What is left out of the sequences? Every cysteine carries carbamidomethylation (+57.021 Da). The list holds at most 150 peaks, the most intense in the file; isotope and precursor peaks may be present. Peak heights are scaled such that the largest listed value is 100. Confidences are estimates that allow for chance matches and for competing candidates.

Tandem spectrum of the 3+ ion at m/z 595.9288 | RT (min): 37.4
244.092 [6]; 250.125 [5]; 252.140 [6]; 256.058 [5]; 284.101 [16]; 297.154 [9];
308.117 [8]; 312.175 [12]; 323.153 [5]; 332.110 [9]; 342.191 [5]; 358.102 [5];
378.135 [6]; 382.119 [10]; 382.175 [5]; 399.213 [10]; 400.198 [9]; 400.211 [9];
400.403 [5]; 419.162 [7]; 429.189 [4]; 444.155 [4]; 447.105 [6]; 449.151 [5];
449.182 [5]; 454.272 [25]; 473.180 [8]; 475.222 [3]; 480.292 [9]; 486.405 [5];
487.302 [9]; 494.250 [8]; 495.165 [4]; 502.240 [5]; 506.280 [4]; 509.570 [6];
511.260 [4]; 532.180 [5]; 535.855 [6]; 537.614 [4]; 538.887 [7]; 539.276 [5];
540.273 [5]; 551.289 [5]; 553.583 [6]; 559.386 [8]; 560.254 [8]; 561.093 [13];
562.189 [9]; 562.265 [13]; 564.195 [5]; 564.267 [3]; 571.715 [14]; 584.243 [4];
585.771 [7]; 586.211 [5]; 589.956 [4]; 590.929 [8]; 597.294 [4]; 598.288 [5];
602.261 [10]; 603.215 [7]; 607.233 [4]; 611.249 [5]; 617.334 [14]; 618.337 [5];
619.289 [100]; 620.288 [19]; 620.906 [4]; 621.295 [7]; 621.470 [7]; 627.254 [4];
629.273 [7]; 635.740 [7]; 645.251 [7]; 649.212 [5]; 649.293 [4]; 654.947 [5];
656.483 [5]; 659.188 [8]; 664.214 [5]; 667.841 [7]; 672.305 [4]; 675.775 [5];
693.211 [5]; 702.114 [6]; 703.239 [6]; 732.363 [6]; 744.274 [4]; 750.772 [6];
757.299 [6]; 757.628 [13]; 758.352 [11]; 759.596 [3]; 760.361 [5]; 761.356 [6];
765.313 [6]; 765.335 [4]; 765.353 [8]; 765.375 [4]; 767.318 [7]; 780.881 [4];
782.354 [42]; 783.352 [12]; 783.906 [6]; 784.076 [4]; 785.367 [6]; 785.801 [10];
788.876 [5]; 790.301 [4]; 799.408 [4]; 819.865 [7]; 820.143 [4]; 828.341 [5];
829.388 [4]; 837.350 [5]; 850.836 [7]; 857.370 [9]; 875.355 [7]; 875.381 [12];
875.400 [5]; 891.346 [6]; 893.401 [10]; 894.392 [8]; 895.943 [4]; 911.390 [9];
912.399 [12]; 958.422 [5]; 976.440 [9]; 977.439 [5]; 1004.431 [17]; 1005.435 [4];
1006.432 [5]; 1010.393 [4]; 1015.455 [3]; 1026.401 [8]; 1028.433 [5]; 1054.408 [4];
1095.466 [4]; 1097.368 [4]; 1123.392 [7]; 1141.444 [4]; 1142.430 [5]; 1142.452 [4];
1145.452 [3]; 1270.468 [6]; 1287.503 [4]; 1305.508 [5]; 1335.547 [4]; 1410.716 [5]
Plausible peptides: {"LISWYDN(-nh3)EYGYSHR": "very weak, 35%", "something else": "moderate, 65%"}
Observed mass: 1784.765 Da
Assignments: y(2) (312.175), y(3)-NH3 (382.175), y(3) (399.213), int WYDN(-nh3) (562.189), y(4) (562.265), y(5)-NH3 (602.261), y(5) (619.289), y(5)+i (620.288), y(5)+2i (621.295), b(6)-H2O (760.361), y(6)-NH3 (765.335), y(6) (782.354), y(6)+i (783.352), y(13)-NH3^2 (828.341), b(7)-H2O (857.370), b(7) (875.400), y(7)-H2O (893.401), y(7) (911.390), a(8) (976.440), a(8)+i (977.439), b(8) (1004.431), b(8)+i (1005.435)

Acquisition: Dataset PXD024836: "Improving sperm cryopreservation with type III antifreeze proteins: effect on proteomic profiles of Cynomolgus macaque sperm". The protein sample was treated with trypsin for digestion. What were the spectra measured on? timsTOF Pro.